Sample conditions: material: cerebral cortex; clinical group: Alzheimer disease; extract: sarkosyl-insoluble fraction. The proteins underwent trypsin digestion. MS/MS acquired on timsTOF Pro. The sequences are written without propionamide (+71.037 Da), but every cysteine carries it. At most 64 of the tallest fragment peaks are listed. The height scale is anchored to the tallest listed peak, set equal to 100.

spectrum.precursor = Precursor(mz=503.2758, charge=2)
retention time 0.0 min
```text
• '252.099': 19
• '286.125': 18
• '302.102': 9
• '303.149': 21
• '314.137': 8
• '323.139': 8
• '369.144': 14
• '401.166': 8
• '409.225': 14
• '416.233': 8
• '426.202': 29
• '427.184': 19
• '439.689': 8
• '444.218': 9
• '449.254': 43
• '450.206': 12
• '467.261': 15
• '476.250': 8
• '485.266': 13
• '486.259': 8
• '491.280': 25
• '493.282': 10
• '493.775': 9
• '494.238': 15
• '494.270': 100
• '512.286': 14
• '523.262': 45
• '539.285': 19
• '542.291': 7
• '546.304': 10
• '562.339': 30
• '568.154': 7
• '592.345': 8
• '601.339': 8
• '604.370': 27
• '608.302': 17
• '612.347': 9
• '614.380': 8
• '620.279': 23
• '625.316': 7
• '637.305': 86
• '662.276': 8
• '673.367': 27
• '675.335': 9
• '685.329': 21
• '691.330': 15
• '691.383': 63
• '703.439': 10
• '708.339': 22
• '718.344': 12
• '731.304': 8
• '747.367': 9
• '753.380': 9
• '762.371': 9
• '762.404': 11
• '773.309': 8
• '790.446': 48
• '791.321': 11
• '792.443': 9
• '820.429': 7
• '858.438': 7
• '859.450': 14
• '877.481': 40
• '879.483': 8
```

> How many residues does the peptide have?
A total of 8 residues.

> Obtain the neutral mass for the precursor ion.
1004.537 Da. Working: subtract the proton mass 1.00728 from the m/z, then multiply by 2.

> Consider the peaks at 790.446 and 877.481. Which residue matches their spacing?
Subtraction gives 87.035, which matches the residue mass of serine (S) (87.032).

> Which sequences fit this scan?
QSVELCKK (99%)

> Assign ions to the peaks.
y3 +CKK 449.254
y4 +L 562.339
y5 +E 691.383
y6 +V 790.446
y7 +S 877.481
y5-H2O 673.367
b4-H2O 426.202
b4-NH3 427.184
b5-H2O 539.285
precursor-H2O^2 494.270
internal-LCK 416.233

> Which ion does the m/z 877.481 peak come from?
m/z: 877.481 | Ion: y7 | Description: the last 7 residues (SVELCKK), charge 1+

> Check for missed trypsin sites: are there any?
Cleavage was missed after K7, for a total of 1.